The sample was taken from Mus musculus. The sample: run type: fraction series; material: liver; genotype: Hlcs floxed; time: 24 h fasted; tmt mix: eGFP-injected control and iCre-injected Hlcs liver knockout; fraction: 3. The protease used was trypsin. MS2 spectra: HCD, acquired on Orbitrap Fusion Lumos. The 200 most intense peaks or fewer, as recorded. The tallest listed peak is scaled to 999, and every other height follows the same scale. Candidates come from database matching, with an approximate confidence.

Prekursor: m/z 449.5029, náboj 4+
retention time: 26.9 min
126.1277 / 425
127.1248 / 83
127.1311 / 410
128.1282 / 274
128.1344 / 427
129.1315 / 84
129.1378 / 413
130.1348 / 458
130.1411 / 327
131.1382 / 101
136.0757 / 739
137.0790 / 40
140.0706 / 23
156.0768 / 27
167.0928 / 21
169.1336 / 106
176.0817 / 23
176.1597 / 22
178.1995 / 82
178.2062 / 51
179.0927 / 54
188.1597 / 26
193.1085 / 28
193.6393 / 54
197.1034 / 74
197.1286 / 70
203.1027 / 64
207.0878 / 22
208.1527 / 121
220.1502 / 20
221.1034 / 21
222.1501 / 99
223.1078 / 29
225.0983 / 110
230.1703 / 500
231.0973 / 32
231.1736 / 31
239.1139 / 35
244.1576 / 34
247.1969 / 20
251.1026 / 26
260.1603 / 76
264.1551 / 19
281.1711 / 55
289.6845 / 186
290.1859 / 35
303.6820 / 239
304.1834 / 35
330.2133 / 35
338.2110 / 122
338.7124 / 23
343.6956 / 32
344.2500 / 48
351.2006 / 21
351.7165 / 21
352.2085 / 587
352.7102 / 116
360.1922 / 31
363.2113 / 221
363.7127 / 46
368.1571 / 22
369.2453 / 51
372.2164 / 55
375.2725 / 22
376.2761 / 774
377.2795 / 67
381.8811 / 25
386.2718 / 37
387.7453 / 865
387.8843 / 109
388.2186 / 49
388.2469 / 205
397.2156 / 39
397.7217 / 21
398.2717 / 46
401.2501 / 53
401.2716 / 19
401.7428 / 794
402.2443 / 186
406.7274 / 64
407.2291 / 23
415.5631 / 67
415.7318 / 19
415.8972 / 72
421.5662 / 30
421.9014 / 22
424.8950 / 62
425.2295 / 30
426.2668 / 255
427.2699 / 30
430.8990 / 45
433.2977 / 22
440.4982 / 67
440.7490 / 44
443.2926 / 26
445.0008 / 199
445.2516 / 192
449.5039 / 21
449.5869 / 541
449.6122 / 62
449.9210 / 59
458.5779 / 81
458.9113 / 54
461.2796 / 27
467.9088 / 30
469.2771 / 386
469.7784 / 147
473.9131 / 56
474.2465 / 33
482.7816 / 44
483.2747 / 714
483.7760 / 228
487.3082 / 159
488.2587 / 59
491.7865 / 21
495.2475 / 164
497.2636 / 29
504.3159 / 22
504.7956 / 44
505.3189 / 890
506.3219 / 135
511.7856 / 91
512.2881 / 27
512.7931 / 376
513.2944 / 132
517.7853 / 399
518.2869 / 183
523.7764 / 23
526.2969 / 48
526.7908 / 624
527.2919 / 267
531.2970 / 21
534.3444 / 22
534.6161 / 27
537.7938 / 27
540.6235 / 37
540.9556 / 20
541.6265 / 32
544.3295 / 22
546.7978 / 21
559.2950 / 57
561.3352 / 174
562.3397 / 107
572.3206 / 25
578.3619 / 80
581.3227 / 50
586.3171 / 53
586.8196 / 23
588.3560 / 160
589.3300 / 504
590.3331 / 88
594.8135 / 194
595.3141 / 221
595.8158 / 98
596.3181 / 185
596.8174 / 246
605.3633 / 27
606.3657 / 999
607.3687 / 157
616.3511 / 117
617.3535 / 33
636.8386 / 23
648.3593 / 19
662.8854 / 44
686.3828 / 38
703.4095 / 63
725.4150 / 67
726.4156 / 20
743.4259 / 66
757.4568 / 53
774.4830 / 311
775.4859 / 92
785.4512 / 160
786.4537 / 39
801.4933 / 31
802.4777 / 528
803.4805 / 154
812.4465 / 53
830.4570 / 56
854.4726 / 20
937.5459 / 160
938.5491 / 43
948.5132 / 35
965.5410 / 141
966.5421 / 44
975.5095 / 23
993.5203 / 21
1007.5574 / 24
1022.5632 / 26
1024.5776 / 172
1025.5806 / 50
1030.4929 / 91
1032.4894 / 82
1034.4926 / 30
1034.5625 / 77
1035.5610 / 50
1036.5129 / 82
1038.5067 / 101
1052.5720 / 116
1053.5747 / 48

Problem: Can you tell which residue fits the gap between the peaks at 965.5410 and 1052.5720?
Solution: The distance between the peaks is 87.0310, which fits the residue mass of serine (S), 87.0320.

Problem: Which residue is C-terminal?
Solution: K, lysine.

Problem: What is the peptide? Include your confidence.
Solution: (+229.16)-RGYPVYSHTEK(+229.16)
Assignment confidence: secure

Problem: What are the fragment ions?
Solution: 126.1277 reporter ion; 127.1248 reporter ion; 127.1311 reporter ion; 128.1282 reporter ion; 128.1344 reporter ion; 129.1315 reporter ion; 129.1378 reporter ion; 130.1348 reporter ion; 130.1411 reporter ion; 131.1382 reporter ion; 136.0757 imm Y; 137.0790 imm Y isotope; 169.1336 internal PV-CO; 193.6393 b1++; 197.1034 internal SH-CO; 197.1286 internal PV; 203.1027 internal TE-CO; 207.0878 internal SH-H2O; 221.1034 internal HT-H2O; 222.1501 b2++; 223.1078 internal YS-CO; 225.0983 internal SH; 230.1703 whole tag; 231.0973 internal TE; 231.1736 whole tag isotope; 239.1139 internal HT; 244.1576 y2-H2O++; 251.1026 internal YS; 303.6820 b3++; 304.1834 b3++ isotope; 343.6956 b4-NH3++; 352.2085 b4++; 352.7102 b4++ isotope; 360.1922 internal YPV; 363.2113 y4-H2O++; 363.7127 y4-H2O++ isotope; 368.1571 internal HTE; 372.2164 y4++; 376.2761 y1+; 377.2795 y1+ isotope; 386.2718 b1+; 397.2156 b8+++; 401.7428 b5++; 402.2443 b5++ isotope; 406.7274 y5-H2O++; 407.2291 y5-H2O++ isotope; 415.7318 y5++; 426.2668 b2-NH3+; 427.2699 b2-NH3+ isotope; 430.8990 b9+++; 443.2926 b2+; 445.0008 precursor-H2O++++; 445.2516 precursor-NH3++++; 449.5039 precursor++++; 473.9131 b10+++; 474.2465 b10+++ isotope; 483.2747 b6++; 483.7760 b6++ isotope; 487.3082 y2-H2O+; 488.2587 y6-H2O++; 497.2636 y6++; 505.3189 y2+; 506.3219 y2+ isotope; 517.7853 b7-H2O++; 518.2869 b7-H2O++ isotope; 526.7908 b7++; 527.2919 b7++ isotope; 537.7938 y7-H2O++; 546.7978 y7++; 578.3619 a3+; 586.3171 b8-H2O++; 586.8196 b8-H2O++ isotope; 588.3560 y3-H2O+; 589.3300 b3-NH3+; 590.3331 b3-NH3+ isotope; 595.3141 b8++; 595.8158 b8++ isotope; 636.8386 b9-H2O++; 686.3828 b4-NH3+; 703.4095 b4+; 725.4150 y4-H2O+; 726.4156 y4-H2O+ isotope; 743.4259 y4+; 774.4830 a5+; 775.4859 a5+ isotope; 785.4512 b5-NH3+; 786.4537 b5-NH3+ isotope; 802.4777 b5+; 803.4805 b5+ isotope; 812.4465 y5-H2O+; 830.4570 y5+; 937.5459 a6+; 938.5491 a6+ isotope; 948.5132 b6-NH3+; 965.5410 b6+; 966.5421 b6+ isotope; 975.5095 y6-H2O+; 993.5203 y6+; 1024.5776 a7+; 1025.5806 a7+ isotope; 1034.5625 b7-H2O+; 1035.5610 b7-H2O+ isotope; 1052.5720 b7+; 1053.5747 b7+ isotope

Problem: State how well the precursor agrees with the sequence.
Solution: The m/z calculates to 449.5030, so the error is -0.3 ppm.